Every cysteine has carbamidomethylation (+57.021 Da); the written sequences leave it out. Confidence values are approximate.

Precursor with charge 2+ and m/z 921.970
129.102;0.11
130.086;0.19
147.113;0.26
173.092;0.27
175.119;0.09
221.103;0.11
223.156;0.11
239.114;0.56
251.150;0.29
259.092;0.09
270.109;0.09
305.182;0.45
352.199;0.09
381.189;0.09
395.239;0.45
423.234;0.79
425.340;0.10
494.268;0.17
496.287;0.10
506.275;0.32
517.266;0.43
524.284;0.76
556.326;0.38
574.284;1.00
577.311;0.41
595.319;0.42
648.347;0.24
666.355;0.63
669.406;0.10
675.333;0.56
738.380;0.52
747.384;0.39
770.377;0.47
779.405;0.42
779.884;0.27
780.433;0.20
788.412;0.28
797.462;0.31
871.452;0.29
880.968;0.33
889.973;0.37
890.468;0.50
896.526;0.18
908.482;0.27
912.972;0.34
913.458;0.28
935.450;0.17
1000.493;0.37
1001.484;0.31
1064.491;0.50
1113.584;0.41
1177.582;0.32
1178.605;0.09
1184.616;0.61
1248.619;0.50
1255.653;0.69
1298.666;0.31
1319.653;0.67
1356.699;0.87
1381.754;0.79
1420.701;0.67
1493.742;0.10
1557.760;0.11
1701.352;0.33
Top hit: TAIHTAAIEM[Oxidation]LTGPDSAK
Probability correct: 0.99
Chemical formula: C78H131N21O28S | Calculated monoisotopic mass: 1841.9193 Da | Matched intensity: 76% | Backbone bonds with an ion: 15 of 17 | Residues whose order the peaks leave open: P14-D15, S16-A17
Peak identities:
147.11 → y1
305.18 → y3
517.27 → y5
574.28 → y6
675.33 → y7
788.41 → y8
935.45 → y9
1064.49 → y10
1177.58 → y11
1248.62 → y12
1319.65 → y13
1420.70 → y14
1557.76 → y15
871.45 → y17^2
173.09 → b2
423.23 → b4
524.28 → b5
595.32 → b6
666.36 → b7
908.48 → b9
129.10 → y1-H2O
130.09 → y1-NH3
1000.49 → y10-CH4SO
1113.58 → y11-CH4SO
1184.62 → y12-CH4SO
1255.65 → y13-CH4SO
1356.70 → y14-CH4SO
770.38 → y15-H2O^2
506.28 → b5-H2O
577.31 → b6-H2O
648.35 → b7-H2O
890.47 → b9-H2O
395.24 → a4
496.29 → a5
889.97 → parent-CH4SO^2
912.97 → parent-H2O^2
913.46 → parent-NH3^2
221.10 → int HT-H2O
223.16 → int IH-CO
239.11 → int HT
251.15 → int IH
270.11 → int GPD
352.20 → int IHT
381.19 → int HTAA

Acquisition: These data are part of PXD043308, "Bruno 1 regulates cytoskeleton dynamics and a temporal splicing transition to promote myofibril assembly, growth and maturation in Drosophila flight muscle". Organism(s): Drosophila melanogaster. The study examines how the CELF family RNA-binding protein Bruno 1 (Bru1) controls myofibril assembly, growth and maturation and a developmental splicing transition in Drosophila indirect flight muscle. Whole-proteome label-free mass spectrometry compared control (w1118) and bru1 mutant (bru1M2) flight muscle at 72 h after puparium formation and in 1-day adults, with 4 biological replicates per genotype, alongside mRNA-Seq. Sample details: material: flight muscle. Proteins were digested with trypsin. Instrument used: Q Exactive HF. Fragmentation used: HCD.